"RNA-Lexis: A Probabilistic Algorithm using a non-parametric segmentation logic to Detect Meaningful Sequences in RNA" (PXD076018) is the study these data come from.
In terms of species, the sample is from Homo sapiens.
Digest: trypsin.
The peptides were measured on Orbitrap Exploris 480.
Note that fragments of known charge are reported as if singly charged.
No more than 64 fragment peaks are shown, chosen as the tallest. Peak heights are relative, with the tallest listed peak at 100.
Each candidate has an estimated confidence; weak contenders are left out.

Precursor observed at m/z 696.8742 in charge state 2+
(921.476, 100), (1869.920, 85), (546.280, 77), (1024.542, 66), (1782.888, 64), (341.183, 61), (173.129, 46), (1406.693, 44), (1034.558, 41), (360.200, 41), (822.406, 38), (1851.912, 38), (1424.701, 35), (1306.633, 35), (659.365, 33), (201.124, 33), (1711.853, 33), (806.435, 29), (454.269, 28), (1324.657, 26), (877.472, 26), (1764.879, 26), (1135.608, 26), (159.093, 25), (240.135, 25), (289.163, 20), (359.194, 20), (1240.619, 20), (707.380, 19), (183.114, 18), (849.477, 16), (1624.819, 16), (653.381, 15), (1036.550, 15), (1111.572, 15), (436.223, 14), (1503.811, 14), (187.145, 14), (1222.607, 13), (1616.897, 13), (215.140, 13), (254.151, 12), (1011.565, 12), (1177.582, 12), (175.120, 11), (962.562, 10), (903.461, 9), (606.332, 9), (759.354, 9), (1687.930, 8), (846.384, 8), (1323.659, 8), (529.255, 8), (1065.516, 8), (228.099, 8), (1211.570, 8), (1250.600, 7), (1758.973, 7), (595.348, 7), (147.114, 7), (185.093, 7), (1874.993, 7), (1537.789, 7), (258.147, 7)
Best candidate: (+43.01)-TLTIVDTGIGMTK, possible, 45% / (+43.01)-TLTLVDTGIGMTK, possible, 45%
Mass alone cannot separate the I and L versions.
Ion assignments under the best match:
| m/z | ion |
|---|---|
| 147.114 | y_1 |
| 240.135 | b_2-H2O |
| 258.147 | b_2 |
| 341.183 | b_3-H2O |
| 359.194 | b_3 |
| 436.223 | y_4 |
| 454.269 | b_4-H2O |
| 606.332 | y_6 |
| 707.380 | y_7 |
| 822.406 | y_8 |
| 903.461 | y_9-H2O |
| 921.476 | y_9 |
| 1034.558 | y_10 |
| 1135.608 | y_11 |